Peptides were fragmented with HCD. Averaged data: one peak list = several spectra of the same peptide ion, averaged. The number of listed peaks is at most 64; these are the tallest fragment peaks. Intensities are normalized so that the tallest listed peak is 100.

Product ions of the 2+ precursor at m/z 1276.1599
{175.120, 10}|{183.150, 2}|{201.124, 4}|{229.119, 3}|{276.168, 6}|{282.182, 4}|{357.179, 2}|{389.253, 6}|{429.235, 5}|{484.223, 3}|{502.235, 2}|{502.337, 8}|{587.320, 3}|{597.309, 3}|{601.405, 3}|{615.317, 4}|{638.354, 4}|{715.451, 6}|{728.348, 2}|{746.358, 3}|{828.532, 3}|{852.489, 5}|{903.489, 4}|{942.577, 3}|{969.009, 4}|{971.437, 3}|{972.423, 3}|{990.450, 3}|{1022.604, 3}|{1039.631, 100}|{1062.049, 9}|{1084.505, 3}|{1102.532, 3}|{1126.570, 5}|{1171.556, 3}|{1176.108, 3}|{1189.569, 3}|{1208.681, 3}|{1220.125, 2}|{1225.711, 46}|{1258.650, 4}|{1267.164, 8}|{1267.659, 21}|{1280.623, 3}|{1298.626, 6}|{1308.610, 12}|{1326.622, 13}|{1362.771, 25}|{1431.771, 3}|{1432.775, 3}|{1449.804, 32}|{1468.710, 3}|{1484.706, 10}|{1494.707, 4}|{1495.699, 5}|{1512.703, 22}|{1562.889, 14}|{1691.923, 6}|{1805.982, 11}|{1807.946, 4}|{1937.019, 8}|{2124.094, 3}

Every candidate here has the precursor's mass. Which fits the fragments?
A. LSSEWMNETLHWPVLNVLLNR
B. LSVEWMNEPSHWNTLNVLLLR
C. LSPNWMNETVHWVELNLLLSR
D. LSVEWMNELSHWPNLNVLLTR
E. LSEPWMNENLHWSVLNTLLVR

LSVEWMNELSHWPNLNVLLTR, option D. Tally of matched b and y ions: 4 for A, 14 for B, 8 for C, 29 for D and 7 for E.

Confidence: near certain
Assignments: y1 at 175.120 | y2 at 276.168 | y3 at 389.253 | y4 at 502.337 | y5 at 601.405 | y6 at 715.451 | y7 at 828.532 | y8 at 942.577 | y9 at 1039.631 | y10 at 1225.711 | y11 at 1362.771 | y12 at 1449.804 | y13 at 1562.889 | y14 at 1691.923 | y15 at 1805.982 | y15++ at 903.489 | y16 at 1937.019 | y16++ at 969.009 | y17++ at 1062.049 | y18++ at 1126.570 | y19++ at 1176.108 | b2 at 201.124 | b4 at 429.235 | b5 at 615.317 | b6 at 746.358 | b9 at 1102.532 | b10 at 1189.569 | b11 at 1326.622 | b12 at 1512.703 | y9-NH3 at 1022.604 | y10-NH3 at 1208.681 | y12-NH3 at 1432.775 | b3-H2O at 282.182 | b5-H2O at 597.309 | b6-H2O at 728.348 | b8-H2O at 971.437 | b8-NH3 at 972.423 | b10-H2O at 1171.556 | b11-H2O at 1308.610 | a5 at 587.320 | a11 at 1298.626 | a12 at 1484.706 | precursor-H2O++ at 1267.164 | precursor-NH3++ at 1267.659 | internal VE at 229.119 | internal NEL at 357.179 | internal SVEW at 502.235